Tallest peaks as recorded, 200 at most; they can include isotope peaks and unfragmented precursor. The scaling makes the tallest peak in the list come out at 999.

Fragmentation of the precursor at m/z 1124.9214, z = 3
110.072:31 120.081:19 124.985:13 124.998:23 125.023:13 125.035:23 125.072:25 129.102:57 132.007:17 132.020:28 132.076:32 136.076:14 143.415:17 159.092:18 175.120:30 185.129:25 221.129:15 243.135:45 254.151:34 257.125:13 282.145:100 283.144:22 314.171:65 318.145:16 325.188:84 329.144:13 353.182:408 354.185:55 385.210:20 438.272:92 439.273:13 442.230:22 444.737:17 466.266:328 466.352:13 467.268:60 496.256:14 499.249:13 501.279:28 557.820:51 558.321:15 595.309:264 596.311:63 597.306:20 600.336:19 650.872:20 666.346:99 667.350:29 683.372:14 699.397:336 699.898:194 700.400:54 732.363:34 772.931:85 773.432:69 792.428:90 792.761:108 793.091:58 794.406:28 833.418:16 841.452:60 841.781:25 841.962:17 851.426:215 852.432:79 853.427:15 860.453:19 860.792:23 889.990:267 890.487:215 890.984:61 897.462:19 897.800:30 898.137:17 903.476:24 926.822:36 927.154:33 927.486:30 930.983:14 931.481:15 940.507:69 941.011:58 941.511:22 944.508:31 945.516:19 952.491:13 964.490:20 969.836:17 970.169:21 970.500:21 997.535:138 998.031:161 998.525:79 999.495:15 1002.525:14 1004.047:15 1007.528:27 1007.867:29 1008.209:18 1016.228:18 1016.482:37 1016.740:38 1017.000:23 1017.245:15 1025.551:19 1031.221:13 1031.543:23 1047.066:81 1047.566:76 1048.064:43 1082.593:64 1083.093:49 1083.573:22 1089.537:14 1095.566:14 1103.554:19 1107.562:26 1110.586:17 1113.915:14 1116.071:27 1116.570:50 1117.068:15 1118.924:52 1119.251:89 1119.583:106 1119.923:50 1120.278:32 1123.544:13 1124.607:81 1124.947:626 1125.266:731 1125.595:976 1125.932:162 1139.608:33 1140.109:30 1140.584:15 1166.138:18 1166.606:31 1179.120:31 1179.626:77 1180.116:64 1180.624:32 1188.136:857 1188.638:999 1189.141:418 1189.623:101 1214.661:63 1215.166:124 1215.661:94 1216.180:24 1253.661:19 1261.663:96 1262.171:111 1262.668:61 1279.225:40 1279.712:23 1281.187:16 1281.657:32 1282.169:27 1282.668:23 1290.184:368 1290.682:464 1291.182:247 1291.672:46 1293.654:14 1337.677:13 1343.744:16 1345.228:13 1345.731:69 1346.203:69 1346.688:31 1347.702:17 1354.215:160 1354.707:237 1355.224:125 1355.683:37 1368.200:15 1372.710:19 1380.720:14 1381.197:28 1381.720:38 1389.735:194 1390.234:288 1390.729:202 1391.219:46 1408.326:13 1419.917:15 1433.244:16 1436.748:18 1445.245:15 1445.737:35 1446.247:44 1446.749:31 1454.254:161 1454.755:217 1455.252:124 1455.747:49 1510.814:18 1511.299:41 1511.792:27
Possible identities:
1. [Gln->pyro-Glu]-QGIALEAQGFPNAVNTPHFPSVILRPGQSSTR, probability 0.99
Molecular formula: C150H234N44O45 | Mass error: +1.5 ppm | Intensity explained: 65% | Bonds covered: 22 of 31 | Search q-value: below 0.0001 | Measured neutral mass: 3371.742 Da | Order not shown by the fragments: Q1-I3, P17-H18, S21-V22, P26-T31
Annotated peaks:
110.072 → immonium H
120.081 → immonium F
175.120 → y1
185.129 → int IA
243.135 → int LE
254.151 → a3
257.125 → int AQG
282.145 → b3
314.171 → int ALE
325.188 → a4
329.144 → int EAQ
353.182 → b4
354.185 → b4 iso1
385.210 → int ALEA
438.272 → a5
439.273 → a5 iso1
442.230 → int LEAQ
444.737 → y8++
466.266 → b5
467.268 → b5 iso1
496.256 → int PNAVN
501.279 → y9++
557.820 → y10++
558.321 → y10++ iso1
595.309 → b6
596.311 → b6 iso1
650.872 → y12++
666.346 → b7
667.350 → b7 iso1
699.397 → y13++
699.898 → y13++ iso1
700.400 → y13++ iso2
732.363 → y7
772.931 → y14++
773.432 → y14++ iso1
794.406 → b8
833.418 → b9-H2O
851.426 → b9
852.432 → b9 iso1
889.990 → y16++
890.487 → y16++ iso1
890.984 → y16++ iso2
940.507 → y17++
941.011 → y17++ iso1
941.511 → y17++ iso2
997.535 → y18++
998.031 → y18++ iso1
998.525 → y18++ iso2
1047.066 → y19++
1047.566 → y19++ iso1
1048.064 → y19++ iso2
1082.593 → y20++
1083.093 → y20++ iso1
1118.924 → precursor-H2O+++
1119.251 → precursor-H2O+++ iso1
1119.583 → precursor-H2O+++ iso2
1119.923 → precursor-H2O+++ iso3
1139.608 → y21++
1140.109 → y21++ iso1
1179.120 → y22-H2O++
1179.626 → y22-NH3++
1188.136 → y22++
1188.638 → y22++ iso1
1189.141 → y22++ iso2
1261.663 → y23++
1262.171 → y23++ iso1
1262.668 → y23++ iso2
1281.657 → y24-NH3++
1282.169 → y24-NH3++ iso1
1282.668 → y24-NH3++ iso2
1290.184 → y24++
1290.682 → y24++ iso1
1291.182 → y24++ iso2
1354.215 → y25++
1354.707 → y25++ iso1
1380.720 → y26-H2O++
1389.735 → y26++
1390.234 → y26++ iso1
1390.729 → y26++ iso2
1391.219 → y26++ iso3
1445.245 → y27-H2O++
1445.737 → y27-NH3++
1446.247 → y27-NH3++ iso1
1446.749 → y27-NH3++ iso2
1454.254 → y27++
1454.755 → y27++ iso1
1455.252 → y27++ iso2
1455.747 → y27++ iso3

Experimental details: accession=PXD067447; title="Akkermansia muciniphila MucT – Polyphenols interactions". Organism(s): Akkermansia muciniphila ATCC BAA-835. Sample conditions: strain: MucT (ATCC BAA-835); material: cells; medium: basal medium; treatment: vehicle control; time: 21 h. The digest was prepared with trypsin. The fragmentation method was HCD, and the measurements were made on Orbitrap Exploris 480.